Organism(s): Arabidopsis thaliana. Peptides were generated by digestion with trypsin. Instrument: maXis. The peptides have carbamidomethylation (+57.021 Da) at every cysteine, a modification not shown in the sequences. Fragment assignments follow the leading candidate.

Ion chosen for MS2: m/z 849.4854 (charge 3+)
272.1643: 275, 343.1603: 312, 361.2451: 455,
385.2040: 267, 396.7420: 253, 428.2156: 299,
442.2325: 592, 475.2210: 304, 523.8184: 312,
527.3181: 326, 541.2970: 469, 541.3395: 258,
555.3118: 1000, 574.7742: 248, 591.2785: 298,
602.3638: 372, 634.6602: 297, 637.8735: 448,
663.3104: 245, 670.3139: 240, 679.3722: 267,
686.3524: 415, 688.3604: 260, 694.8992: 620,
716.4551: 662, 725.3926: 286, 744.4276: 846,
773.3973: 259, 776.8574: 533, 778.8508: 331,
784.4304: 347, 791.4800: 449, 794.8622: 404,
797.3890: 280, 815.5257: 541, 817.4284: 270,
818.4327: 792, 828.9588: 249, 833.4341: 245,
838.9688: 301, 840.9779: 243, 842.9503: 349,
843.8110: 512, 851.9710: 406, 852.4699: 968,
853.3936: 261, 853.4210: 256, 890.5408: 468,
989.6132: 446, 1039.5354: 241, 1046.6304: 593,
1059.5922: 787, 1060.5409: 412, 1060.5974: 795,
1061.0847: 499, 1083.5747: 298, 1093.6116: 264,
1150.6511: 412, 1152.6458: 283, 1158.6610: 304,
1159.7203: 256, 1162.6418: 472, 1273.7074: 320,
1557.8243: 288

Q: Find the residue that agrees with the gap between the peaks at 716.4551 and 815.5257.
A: The gap equals 99.0706 and corresponds to valine (V), which has a residue mass of 99.0684.

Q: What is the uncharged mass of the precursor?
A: By the relation M = (m/z − 1.00728) × 3, M is 2545.434 Da.

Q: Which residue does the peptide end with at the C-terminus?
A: Lysine, i.e. K.

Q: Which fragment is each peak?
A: 343.1603 is int LDN; 361.2451 is y3; 442.2325 is int LDNV; 523.8184 is b10++; 637.8735 is b12++; 694.8992 is b13++; 716.4551 is y6; 744.4276 is b14++; 791.4800 is b7; 815.5257 is y7; 828.9588 is y15++; 843.8110 is p-NH3+++; 890.5408 is b8; 989.6132 is b9; 1046.6304 is b10; 1059.5922 is y9; 1060.5974 is y9 13C; 1093.6116 is b20++; 1158.6610 is y10; 1159.7203 is b11; 1557.8243 is y14

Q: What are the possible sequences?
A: KHIIEGIVVGLDNVDEVIELITK (secure)

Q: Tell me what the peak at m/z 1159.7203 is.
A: The peak at m/z 1159.7203 comes from b11, that is, the first 11 residues (KHIIEGIVVGL), charge 1+.

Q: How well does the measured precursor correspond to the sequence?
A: Against the calculated m/z of 849.4862, the error is -0.9 ppm.